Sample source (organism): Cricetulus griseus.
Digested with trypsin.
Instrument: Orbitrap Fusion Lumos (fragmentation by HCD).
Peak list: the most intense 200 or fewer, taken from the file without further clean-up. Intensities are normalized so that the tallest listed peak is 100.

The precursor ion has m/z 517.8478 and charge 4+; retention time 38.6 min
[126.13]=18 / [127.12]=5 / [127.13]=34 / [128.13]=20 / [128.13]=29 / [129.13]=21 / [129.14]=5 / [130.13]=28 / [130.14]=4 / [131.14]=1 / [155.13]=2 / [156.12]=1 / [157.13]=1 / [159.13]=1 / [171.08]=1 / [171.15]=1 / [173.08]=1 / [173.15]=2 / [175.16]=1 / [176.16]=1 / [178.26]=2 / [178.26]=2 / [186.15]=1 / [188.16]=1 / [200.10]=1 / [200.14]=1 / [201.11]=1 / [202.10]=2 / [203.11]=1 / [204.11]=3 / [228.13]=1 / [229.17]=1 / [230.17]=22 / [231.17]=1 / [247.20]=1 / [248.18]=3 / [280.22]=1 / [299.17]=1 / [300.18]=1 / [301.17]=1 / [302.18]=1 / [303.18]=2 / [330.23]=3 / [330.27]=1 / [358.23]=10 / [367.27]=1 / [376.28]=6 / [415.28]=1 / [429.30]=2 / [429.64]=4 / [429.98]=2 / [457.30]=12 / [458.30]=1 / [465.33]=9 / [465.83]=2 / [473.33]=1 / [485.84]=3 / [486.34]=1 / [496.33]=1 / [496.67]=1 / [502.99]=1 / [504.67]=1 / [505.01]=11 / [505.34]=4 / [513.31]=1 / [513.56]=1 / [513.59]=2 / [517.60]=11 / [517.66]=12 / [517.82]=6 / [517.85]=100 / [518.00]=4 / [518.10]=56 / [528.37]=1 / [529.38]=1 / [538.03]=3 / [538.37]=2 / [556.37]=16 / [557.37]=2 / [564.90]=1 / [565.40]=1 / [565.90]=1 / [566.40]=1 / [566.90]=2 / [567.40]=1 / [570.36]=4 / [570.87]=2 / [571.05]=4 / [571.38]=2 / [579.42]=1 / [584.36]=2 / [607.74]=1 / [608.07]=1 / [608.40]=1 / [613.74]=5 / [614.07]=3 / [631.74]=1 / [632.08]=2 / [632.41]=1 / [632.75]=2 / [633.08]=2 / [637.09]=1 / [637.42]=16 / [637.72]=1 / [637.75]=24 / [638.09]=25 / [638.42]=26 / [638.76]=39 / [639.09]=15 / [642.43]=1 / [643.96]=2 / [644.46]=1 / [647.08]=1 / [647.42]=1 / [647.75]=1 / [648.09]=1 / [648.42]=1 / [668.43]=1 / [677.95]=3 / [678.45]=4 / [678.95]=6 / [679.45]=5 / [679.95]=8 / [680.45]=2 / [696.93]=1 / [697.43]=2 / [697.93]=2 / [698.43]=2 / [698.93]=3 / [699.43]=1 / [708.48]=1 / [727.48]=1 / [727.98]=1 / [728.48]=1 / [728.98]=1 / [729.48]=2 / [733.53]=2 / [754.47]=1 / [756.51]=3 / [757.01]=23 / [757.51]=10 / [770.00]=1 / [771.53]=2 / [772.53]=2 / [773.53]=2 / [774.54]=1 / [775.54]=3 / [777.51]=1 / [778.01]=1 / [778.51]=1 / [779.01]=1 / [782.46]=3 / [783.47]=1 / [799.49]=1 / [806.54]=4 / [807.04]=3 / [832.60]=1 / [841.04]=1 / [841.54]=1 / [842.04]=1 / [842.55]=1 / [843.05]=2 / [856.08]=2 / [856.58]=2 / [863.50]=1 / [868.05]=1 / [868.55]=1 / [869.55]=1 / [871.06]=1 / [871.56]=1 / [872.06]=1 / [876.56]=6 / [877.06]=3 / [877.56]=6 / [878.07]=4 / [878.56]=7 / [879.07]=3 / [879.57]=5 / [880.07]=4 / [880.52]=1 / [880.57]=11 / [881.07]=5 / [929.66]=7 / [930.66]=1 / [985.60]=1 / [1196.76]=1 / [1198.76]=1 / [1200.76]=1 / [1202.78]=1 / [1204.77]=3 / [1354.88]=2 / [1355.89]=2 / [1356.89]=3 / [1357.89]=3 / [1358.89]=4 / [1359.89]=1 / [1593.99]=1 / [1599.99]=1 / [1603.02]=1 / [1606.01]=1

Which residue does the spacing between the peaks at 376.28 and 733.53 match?
That is a gap of 357.25, so it matches lysine (K) with a TMT 6/10/11-plex tag (residue mass 357.26).

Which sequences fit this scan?
- [+229.1629]-QVVPEK[+229.1629]PVK[+229.1629]K[+229.1629] (prob. 99%)

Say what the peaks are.
y1 +K[+229.1629] = 376.28, y2 +K[+229.1629] = 733.53, y2^2 = 367.27, y3 +V = 832.60, y4 +P = 929.66, y4^2 = 465.33, y5^2 +K[+229.1629] = 643.96, y5^3 = 429.64, y6^2 +E = 708.48, y7^2 +P = 757.01, y7^3 = 505.01, y8^2 +V = 806.54, y8^3 = 538.03, y9^2 +V = 856.08, b1 +[+229.1629]-Q = 358.23, b2 +V = 457.30, b3 +V = 556.37, b5 +PE = 782.46, b6^2 +K[+229.1629] = 570.36, b8^2 +PV = 668.43, a1 = 330.23, a2 = 429.30, a3 = 528.37, a5 = 754.47, precursor-NH3^4 = 513.59, precursor^4 = 517.85, int. PEK[+229.1629] = 584.36, tag ion = 230.17, reporter ion = 126.13, reporter ion = 127.12, reporter ion = 127.13, reporter ion = 128.13, reporter ion = 128.13, reporter ion = 129.13, reporter ion = 129.14, reporter ion = 130.13, reporter ion = 130.14, reporter ion = 131.14, tag ion 13C = 231.17, y5^3 13C = 429.98, b2 13C = 458.30, y4^2 13C = 465.83, y7^3 13C = 505.34, precursor^4 13C = 518.10, a3 13C = 529.38, y8^3 13C = 538.37, b3 13C = 557.37, b6^2 13C = 570.87, y5^2 13C = 644.46, y7^2 13C = 757.51, b5 13C = 783.47, y8^2 13C = 807.04, y9^2 13C = 856.58, y4 13C = 930.66

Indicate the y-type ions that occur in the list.
y1, y2, y3, y4, y5, y6, y7, y8 and y9.

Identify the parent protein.
Activated RNA polymerase II transcriptional coactivator p15 (Sub1, A0A8C2LFM7), residues 30 to 39.

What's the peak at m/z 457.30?
The annotation at m/z 457.30 is b2, which stands for the first 2 residues (QV), charge 1+.

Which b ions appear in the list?
b1, b2, b3, b5, b6 and b8.